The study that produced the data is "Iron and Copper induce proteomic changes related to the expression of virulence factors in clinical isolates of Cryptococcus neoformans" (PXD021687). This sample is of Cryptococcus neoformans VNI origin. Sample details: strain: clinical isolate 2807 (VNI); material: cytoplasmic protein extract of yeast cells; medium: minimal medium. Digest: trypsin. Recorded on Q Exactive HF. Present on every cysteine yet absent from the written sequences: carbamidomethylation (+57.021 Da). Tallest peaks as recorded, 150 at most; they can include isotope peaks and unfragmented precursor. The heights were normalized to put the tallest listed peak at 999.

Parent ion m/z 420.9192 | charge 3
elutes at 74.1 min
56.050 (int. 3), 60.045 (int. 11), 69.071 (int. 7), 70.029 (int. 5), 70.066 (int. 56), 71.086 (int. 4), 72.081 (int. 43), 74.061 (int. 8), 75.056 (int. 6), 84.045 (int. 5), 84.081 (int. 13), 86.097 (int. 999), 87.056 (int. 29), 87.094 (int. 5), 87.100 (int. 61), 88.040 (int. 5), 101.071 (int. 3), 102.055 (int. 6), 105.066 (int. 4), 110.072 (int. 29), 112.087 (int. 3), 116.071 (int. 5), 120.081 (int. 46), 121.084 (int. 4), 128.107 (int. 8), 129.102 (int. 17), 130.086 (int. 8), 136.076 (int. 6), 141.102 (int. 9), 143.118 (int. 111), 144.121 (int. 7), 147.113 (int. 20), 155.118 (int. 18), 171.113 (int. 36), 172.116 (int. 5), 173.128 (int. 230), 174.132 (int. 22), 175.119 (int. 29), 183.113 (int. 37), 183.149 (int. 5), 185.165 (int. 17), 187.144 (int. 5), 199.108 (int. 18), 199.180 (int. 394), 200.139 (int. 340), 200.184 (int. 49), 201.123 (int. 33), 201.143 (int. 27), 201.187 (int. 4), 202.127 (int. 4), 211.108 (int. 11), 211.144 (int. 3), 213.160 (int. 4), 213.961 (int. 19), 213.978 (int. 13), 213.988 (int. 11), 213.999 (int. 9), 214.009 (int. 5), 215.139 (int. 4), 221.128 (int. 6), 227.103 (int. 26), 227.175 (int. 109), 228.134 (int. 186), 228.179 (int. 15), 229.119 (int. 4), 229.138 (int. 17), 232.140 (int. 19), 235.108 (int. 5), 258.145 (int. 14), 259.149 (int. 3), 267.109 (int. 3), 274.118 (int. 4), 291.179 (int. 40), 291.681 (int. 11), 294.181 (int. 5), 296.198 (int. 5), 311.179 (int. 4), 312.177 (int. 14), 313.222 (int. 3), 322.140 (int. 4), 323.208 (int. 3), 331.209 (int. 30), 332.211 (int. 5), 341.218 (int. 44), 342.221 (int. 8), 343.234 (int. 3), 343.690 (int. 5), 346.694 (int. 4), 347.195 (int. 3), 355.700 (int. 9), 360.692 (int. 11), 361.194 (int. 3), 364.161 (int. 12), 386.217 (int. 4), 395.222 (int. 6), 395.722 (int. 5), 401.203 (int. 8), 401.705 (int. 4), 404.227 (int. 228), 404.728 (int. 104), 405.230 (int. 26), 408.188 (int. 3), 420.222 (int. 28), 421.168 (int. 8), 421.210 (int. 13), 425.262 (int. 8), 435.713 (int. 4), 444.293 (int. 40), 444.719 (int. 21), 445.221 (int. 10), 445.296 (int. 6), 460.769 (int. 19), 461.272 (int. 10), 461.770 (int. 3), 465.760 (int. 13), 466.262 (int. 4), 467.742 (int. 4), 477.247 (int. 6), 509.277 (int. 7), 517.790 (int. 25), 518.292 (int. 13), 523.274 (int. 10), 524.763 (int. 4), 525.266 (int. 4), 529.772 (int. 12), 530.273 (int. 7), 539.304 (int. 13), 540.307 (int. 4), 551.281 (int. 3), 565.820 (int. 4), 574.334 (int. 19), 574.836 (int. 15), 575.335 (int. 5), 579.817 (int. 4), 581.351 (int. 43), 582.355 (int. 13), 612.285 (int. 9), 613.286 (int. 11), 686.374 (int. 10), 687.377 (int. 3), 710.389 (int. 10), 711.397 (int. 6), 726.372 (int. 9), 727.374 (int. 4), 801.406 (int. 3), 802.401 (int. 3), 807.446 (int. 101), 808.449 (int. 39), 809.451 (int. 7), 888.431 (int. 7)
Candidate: LLNIPEHLVGR
Match confidence: 0.99
Competing matches: none
Modified residues: none
Theoretical neutral mass: 1259.7350 Da
Precursor mass error: +0.6 ppm
Explained intensity: 75%
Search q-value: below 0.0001
Source protein: GMP synthase [glutamine-hydrolyzing] (GUA1, J9VUY6)
Order not shown by the fragments: none
Peak assignments: [(175.119, "y1"), (232.140, "y2"), (331.209, "y3"), (444.293, "y4"), (581.351, "y5"), (291.179, "y5++"), (710.389, "y6"), (355.700, "y6++"), (807.446, "y7"), (404.227, "y7++"), (460.769, "y8++"), (517.790, "y9++"), (574.334, "y10++"), (227.175, "b2"), (341.218, "b3"), (346.694, "y6-H2O++"), (395.222, "y7-H2O++"), (509.277, "y9-NH3++"), (565.820, "y10-NH3++"), (323.208, "b3-H2O"), (199.180, "a2"), (313.222, "a3"), (183.149, "internal-IP-CO"), (185.165, "internal-LV-CO"), (199.108, "internal-PE-CO"), (200.139, "internal-LN-CO"), (211.144, "internal-IP"), (213.160, "internal-LV"), (227.103, "internal-PE"), (228.134, "internal-LN"), (267.109, "internal-EH"), (364.161, "internal-PEH"), (477.247, "internal-IPEH"), (70.066, "imm P"), (72.081, "imm V"), (84.045, "imm E-H2O"), (86.097, "imm L/I"), (87.056, "imm N"), (102.055, "imm E"), (110.072, "imm H"), (112.087, "imm R-NH3"), (87.100, "imm L/I iso1"), (200.184, "a2 iso1"), (201.143, "internal-LN-CO iso1"), (201.187, "a2 iso2"), (228.179, "b2 iso1"), (229.138, "internal-LN iso1"), (291.681, "y5++ iso1"), (332.211, "y3 iso1"), (342.221, "b3 iso1"), (347.195, "y6-H2O++ iso1"), (395.722, "y7-H2O++ iso1"), (404.728, "y7++ iso1"), (405.230, "y7++ iso2"), (445.296, "y4 iso1"), (461.272, "y8++ iso1"), (461.770, "y8++ iso2"), (518.292, "y9++ iso1"), (574.836, "y10++ iso1"), (575.335, "y10++ iso2"), (582.355, "y5 iso1"), (711.397, "y6 iso1"), (808.449, "y7 iso1"), (809.451, "y7 iso2")]